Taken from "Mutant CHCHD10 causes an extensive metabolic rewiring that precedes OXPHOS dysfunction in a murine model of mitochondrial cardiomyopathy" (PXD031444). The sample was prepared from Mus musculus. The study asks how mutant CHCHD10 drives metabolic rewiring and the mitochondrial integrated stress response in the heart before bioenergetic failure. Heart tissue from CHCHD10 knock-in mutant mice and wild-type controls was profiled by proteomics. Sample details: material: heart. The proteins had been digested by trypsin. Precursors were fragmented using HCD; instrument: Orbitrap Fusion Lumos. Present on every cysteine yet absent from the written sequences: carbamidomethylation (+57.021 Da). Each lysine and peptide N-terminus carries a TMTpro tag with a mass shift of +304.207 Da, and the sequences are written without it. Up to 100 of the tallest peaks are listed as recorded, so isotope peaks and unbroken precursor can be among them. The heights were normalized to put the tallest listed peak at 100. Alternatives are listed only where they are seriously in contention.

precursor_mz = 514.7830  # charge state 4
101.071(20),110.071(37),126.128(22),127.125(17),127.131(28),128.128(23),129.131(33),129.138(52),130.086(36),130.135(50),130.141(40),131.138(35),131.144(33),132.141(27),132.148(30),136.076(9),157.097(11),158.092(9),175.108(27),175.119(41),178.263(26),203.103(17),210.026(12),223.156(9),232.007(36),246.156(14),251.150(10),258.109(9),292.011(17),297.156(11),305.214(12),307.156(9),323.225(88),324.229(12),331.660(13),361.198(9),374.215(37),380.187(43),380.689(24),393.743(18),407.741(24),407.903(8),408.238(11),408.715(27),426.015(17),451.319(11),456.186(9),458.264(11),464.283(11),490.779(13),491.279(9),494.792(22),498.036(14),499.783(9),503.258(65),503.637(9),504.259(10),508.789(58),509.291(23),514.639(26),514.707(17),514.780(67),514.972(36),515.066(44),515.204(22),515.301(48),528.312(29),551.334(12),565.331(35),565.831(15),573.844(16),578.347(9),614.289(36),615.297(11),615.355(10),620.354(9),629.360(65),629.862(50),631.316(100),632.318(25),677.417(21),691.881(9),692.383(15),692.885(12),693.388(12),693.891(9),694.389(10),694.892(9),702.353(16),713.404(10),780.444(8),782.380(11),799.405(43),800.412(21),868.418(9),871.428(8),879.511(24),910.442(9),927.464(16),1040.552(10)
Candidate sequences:
  TTTTAVHIQPAQEQAR (confidence 99%)
Modified residues: only the fixed ones
Monoisotopic mass: 2055.1034 Da
Precursor mass error: -0.2 ppm
Bonds covered: 11 of 15
Protein: Titin (Ttn, A2ASS6)
Protein positions: 452-467
Organism: Mus musculus
Peak assignments: 175.119 -> y1, 246.156 -> y2, 374.215 -> y3, 503.258 -> y4, 631.316 -> y5, 702.353 -> y6, 799.405 -> y7, 927.464 -> y8, 1040.552 -> y9, 780.444 -> b5, 879.511 -> b6, 508.789 -> b7²⁺, 565.331 -> b8²⁺, 629.360 -> b9²⁺, 713.404 -> b11²⁺, 158.092 -> y1-NH3, 614.289 -> y5-NH3, 307.156 -> y5-H2O²⁺, 782.380 -> y7-NH3, 910.442 -> y8-NH3, 499.783 -> b7-H2O²⁺, 620.354 -> b9-H2O²⁺, 514.780 -> precursor⁴⁺, 175.108 -> int TT-CO, 203.103 -> int TT, 223.156 -> int HI-CO, 251.150 -> int HI, 258.109 -> int QE, 297.156 -> int QPA, 101.071 -> Imm-Q, 110.071 -> Imm-H, 305.214 -> whole tag, 126.128 -> reporter ion, 127.125 -> reporter ion, 127.131 -> reporter ion, 128.128 -> reporter ion, 129.131 -> reporter ion, 129.138 -> reporter ion, 130.135 -> reporter ion, 130.141 -> reporter ion, 131.138 -> reporter ion, 131.144 -> reporter ion, 132.141 -> reporter ion, 132.148 -> reporter ion, 504.259 -> y4+i, 509.291 -> b7²⁺+i, 565.831 -> b8²⁺+i, 615.297 -> y5-NH3+i, 629.862 -> b9²⁺+i, 632.318 -> y5+i, 800.412 -> y7+i